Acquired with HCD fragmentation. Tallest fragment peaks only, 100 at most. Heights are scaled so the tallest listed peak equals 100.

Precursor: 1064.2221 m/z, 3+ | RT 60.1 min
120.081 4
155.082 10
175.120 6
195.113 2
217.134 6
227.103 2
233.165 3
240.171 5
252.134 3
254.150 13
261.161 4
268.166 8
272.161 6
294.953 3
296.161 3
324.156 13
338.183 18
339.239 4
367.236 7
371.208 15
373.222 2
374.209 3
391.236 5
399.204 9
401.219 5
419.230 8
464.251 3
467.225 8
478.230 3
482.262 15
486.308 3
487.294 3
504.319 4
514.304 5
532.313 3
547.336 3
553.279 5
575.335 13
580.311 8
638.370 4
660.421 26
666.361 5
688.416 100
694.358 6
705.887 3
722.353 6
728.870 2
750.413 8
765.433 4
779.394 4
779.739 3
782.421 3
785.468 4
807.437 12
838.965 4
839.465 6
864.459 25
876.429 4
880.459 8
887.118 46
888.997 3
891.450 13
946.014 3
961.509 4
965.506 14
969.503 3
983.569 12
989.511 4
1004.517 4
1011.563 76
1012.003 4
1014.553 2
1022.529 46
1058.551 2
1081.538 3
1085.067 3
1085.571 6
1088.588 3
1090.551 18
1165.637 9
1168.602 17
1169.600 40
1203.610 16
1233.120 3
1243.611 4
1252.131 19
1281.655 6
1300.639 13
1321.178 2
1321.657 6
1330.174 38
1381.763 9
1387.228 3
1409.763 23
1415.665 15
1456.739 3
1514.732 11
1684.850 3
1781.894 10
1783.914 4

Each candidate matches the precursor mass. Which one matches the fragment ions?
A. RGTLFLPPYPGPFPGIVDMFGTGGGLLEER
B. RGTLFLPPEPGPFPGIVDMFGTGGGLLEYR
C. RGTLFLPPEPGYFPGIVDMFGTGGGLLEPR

Option B, RGTLFLPPEPGPFPGIVDMFGTGGGLLEYR. Matched b and y ion counts: 6 for A, 28 for B and 11 for C.

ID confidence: 0.99
Interpreted peaks: 120.081 (imm(F)) | 155.082 (int PG) | 175.120 (y1) | 195.113 (int PP) | 227.103 (int PE) | 233.165 (int LF-CO) | 252.134 (int PGP) | 254.150 (int GTL-H2O) | 261.161 (int LF) | 268.166 (int PGI) | 272.161 (int GTL) | 324.156 (int PPE) | 338.183 (y2) | 367.236 (int PGIV) | 399.204 (int PGPF) | 419.230 (int GTLF) | 467.225 (y3) | 478.230 (int PPEPG) | 482.262 (int PGIVD) | 547.336 (a5) | 553.279 (int PGPFPG) | 575.335 (b5) | 580.311 (y4) | 660.421 (a6) | 688.416 (b6) | 750.413 (y6) | 782.421 (b15(2+)) | 785.468 (b7) | 807.437 (y7) | 838.965 (b16(2+)) | 839.465 (b16(2+) isotope) | 864.459 (y8) | 891.450 (y17(2+)) | 946.014 (b18(2+)) | 965.506 (y9) | 983.569 (a9) | 1004.517 (y10-H2O) | 1011.563 (b9) | 1022.529 (y10) | 1058.551 (precursor-NH3(3+)) | 1081.538 (y21-H2O(2+)) | 1085.067 (b20(2+)) | 1085.571 (b20(2+) isotope) | 1090.551 (y21(2+)) | 1165.637 (b11) | 1169.600 (y11) | 1243.611 (y24-NH3(2+)) | 1252.131 (y24(2+)) | 1300.639 (y12) | 1381.763 (a13) | 1409.763 (b13) | 1415.665 (y13) | 1514.732 (y14) | 1684.850 (y16) | 1781.894 (y17)